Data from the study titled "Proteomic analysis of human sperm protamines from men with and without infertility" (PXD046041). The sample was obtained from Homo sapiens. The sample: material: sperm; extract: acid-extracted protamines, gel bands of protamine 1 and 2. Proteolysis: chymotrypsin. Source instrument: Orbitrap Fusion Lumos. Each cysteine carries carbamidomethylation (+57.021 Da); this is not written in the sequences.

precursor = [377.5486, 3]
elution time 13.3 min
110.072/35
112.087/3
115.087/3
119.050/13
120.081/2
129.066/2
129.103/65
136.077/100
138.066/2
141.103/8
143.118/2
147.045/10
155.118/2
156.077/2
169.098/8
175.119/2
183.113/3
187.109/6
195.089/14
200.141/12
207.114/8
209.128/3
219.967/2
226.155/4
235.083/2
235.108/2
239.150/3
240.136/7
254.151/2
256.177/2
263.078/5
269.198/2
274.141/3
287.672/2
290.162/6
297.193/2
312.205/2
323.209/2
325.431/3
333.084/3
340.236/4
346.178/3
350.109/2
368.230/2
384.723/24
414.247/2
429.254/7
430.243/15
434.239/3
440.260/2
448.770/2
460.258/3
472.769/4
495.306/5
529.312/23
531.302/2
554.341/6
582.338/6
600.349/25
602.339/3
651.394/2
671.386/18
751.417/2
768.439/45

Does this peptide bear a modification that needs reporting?
None to report.

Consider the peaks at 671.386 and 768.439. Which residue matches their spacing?
gap=97.053; residue=proline (P); residue mass=97.053

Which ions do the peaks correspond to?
[(187.109, "y(2)"), (274.141, "y(3)"), (430.243, "y(4)"), (529.312, "y(5)"), (600.349, "y(6)"), (671.386, "y(7)"), (768.439, "y(8)"), (384.723, "y(8)^2+"), (448.770, "y(9)^2+"), (235.108, "b(2)"), (460.258, "b(4)"), (429.254, "b(8)^2+"), (472.769, "b(9)^2+"), (169.098, "y(2)-H2O"), (582.338, "y(6)-H2O"), (751.417, "y(8)-NH3"), (440.260, "y(9)-NH3^2+"), (346.178, "b(3)-NH3"), (207.114, "a(2)"), (200.141, "internal AK"), (226.155, "internal KP"), (240.136, "internal PAA"), (256.177, "internal VR"), (297.193, "internal AKP"), (368.230, "internal AKPA"), (414.247, "internal AVRS"), (495.306, "internal PAAVR"), (112.087, "immonium R-NH3"), (136.077, "immonium Y")]

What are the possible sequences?
YAKPAAVRSPA
Confidence: confident

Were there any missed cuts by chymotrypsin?
Count: 1. Location: after Y1.

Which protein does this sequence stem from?
Kappa-casein (CSN3, P02668, Bos taurus), residues 82 to 92.